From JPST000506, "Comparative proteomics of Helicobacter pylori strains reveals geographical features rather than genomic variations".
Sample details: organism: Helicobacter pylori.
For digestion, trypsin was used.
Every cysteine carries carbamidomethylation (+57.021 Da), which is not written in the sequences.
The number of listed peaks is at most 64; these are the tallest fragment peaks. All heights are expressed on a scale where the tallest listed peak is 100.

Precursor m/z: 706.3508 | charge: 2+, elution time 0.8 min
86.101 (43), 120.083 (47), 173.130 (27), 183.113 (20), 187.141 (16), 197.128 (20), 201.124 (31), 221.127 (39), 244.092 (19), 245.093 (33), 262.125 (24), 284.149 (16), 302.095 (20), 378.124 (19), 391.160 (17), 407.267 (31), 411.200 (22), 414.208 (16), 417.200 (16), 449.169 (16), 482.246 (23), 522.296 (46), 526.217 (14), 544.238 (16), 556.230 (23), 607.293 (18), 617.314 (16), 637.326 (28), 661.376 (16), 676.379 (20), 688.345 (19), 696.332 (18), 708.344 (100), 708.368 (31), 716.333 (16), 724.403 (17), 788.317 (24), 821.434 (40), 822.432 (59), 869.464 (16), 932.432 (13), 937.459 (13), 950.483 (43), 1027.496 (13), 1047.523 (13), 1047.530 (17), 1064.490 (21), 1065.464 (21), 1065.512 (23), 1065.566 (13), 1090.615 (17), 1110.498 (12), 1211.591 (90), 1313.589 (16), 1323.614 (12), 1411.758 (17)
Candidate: VTFNEIADDFLK (99%)
Modifications: none
Precursor error: -11.4 ppm
Explained intensity: 33%
Backbone bonds with an ion: 7 of 11
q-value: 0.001
Species: Helicobacter pylori
Observed mass: 1410.687 Da
Ions assigned:
86.101 43 n/a
120.083 47 imm(F)
173.130 27 a2
183.113 20 b2-18
187.141 16 n/a
197.128 20 n/a
201.124 31 b2
221.127 39 n/a
244.092 19 n/a
245.093 33 n/a
262.125 24 n/a
284.149 16 n/a
302.095 20 n/a
378.124 19 n/a
391.160 17 internal FNE
407.267 31 y3
411.200 22 n/a
414.208 16 n/a
417.200 16 n/a
449.169 16 internal ADDF
482.246 23 n/a
522.296 46 y4
526.217 14 n/a
544.238 16 n/a
556.230 23 n/a
607.293 18 n/a
617.314 16 n/a
637.326 28 y5
661.376 16 n/a
676.379 20 n/a
688.345 19 n/a
696.332 18 n/a
708.344 100 n/a
708.368 31 y6
716.333 16 n/a
724.403 17 n/a
788.317 24 n/a
821.434 40 y7
822.432 59 n/a
869.464 16 n/a
932.432 13 n/a
937.459 13 n/a
950.483 43 y8
1027.496 13 n/a
1047.523 13 n/a
1047.530 17 n/a
1064.490 21 n/a
1065.464 21 n/a
1065.512 23 n/a
1065.566 13 n/a
1090.615 17 n/a
1110.498 12 n/a
1211.591 90 y10
1313.589 16 n/a
1323.614 12 n/a
1411.758 17 n/a